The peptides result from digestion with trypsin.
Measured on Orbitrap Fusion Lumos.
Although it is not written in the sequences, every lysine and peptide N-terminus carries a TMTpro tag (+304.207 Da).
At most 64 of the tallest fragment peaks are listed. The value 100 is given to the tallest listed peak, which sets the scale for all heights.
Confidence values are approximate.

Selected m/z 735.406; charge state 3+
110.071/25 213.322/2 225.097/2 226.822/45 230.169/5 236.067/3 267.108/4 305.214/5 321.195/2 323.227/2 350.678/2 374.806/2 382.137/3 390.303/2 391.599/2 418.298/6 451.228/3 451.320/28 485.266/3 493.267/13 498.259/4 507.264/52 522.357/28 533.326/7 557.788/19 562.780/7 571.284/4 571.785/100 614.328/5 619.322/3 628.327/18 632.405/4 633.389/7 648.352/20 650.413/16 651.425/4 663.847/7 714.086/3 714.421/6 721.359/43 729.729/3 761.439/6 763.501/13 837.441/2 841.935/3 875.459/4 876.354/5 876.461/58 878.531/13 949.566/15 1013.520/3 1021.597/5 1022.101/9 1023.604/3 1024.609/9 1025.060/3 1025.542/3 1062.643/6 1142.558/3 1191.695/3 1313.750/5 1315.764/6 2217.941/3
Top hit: IDDIDHEIADLQAK
Assignment confidence: very high, 99%
Could also be: none close
Matched intensity: 74% | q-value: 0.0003 | Precursor neutral mass: 2203.196 Da
What each peak is:
110.071/25(imm H) 213.322/2(unknown) 225.097/2(unknown) 226.822/45(unknown) 230.169/5(unknown) 236.067/3(unknown) 267.108/4(internal HE) 305.214/5(intact tag) 321.195/2(unknown) 323.227/2(unknown) 350.678/2(unknown) 374.806/2(unknown) 382.137/3(internal DHE) 390.303/2(a1) 391.599/2(unknown) 418.298/6(b1) 451.228/3(internal HEIA) 451.320/28(y1) 485.266/3(unknown) 493.267/13(unknown) 498.259/4(b6-H2O²⁺) 507.264/52(b6²⁺) 522.357/28(y2) 533.326/7(b2) 557.788/19(unknown) 562.780/7(b7-H2O²⁺) 571.284/4(unknown) 571.785/100(b7²⁺) 614.328/5(unknown) 619.322/3(b8-H2O²⁺) 628.327/18(b8²⁺) 632.405/4(y3-H2O) 633.389/7(y3-NH3) 648.352/20(b3) 650.413/16(y3) 651.425/4(unknown) 663.847/7(b9²⁺) 714.086/3(unknown) 714.421/6(unknown) 721.359/43(b10²⁺) 729.729/3(p-NH3³⁺) 761.439/6(b4) 763.501/13(y4) 837.441/2(unknown) 841.935/3(b12²⁺) 875.459/4(unknown) 876.354/5(unknown) 876.461/58(b5) 878.531/13(y5) 949.566/15(y6) 1013.520/3(b6) 1021.597/5(unknown) 1022.101/9(unknown) 1023.604/3(unknown) 1024.609/9(unknown) 1025.060/3(unknown) 1025.542/3(unknown) 1062.643/6(y7) 1142.558/3(b7) 1191.695/3(y8) 1313.750/5(unknown) 1315.764/6(unknown) 2217.941/3(unknown)